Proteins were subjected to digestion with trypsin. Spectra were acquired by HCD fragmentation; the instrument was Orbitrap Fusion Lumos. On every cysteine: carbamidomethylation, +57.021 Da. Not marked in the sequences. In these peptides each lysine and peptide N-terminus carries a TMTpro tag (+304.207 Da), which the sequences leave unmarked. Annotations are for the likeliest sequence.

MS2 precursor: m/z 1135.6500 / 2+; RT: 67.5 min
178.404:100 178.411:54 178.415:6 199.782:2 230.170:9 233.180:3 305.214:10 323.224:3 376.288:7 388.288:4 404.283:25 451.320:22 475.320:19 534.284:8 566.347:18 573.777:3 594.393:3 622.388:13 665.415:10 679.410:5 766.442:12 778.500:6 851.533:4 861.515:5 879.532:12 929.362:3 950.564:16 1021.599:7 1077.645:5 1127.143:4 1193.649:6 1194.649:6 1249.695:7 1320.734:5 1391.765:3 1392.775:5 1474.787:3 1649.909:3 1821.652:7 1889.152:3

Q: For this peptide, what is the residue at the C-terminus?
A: It is lysine (K).

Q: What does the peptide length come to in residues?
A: A total of 17 residues.

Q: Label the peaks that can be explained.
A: tag ion 305.214; a1 376.288; b1 404.283; y1 451.320; b2 475.320; y2 566.347; a3 594.393; b3 622.388; y3 665.415; b4 679.410; b5 766.442; y4 778.500; a6 851.533; b6-H2O 861.515; b6 879.532; b7 950.564; b8 1021.599; y7 1077.645; prec-NH3++ 1127.143; b10 1193.649; b10 isotope 1194.649; y9 1249.695; y10 1320.734; b13-H2O 1474.787

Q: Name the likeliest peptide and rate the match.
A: VAFGSLAAN(deam)GPTTLVDK
Conf.: highly likely, 90%

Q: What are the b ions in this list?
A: b1, b2, b3, b4, b5, b6, b7, b8 and b10.